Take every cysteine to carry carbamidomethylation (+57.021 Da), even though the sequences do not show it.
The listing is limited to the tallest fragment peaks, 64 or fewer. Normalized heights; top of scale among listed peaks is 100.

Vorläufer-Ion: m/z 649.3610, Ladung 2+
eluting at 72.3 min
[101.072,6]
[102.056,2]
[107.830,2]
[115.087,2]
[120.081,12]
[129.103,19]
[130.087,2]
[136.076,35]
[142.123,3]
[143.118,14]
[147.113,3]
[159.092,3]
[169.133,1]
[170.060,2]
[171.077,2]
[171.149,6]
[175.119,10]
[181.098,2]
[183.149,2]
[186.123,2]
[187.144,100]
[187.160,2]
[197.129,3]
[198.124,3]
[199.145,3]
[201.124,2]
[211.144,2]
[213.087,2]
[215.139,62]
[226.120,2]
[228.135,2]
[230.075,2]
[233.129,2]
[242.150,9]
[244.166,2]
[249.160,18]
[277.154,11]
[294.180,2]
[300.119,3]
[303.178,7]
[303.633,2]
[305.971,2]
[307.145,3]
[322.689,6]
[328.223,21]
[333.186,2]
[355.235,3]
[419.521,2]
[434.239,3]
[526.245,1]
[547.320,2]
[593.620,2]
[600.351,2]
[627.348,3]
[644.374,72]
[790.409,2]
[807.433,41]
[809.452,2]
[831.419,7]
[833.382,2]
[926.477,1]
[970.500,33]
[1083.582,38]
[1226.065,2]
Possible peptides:
1. TILYYPLTTGR, 0.99
Modifications: none
Formula: C61H96N14O17
Monoisotopic mass: 1296.7078 Da
Precursor mass error: -0.3 ppm
Explained intensity: 75%
Backbone bonds with an ion: 8 of 10
Measured neutral mass: 1296.707 Da
Order not shown by the fragments: T1-I2, T9-G10
Explained peaks:
ion	m/z
a_2	187.144
y_6	644.374
b_2	215.139
y_7	807.433
y_9	1083.582
immonium Y	136.076
y_8	970.500
b_3	328.223
internal-LY-CO	249.160
internal-LY	277.154
y_1	175.119
y_6(2+)	322.689
y_6-NH3	627.348
b_2-H2O	197.129
y_4	434.239
y_3	333.186
y_7-NH3	790.409
internal-PL-CO	183.149
y_5	547.320
internal-PL	211.144

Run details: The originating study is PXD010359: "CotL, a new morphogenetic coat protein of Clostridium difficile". The sample is from Clostridioides difficile 630. The sample: strain: 630; material: spores; extract: total spore proteins, urea 8 M. Cleaved with trypsin. Acquired on Q Exactive HF with HCD.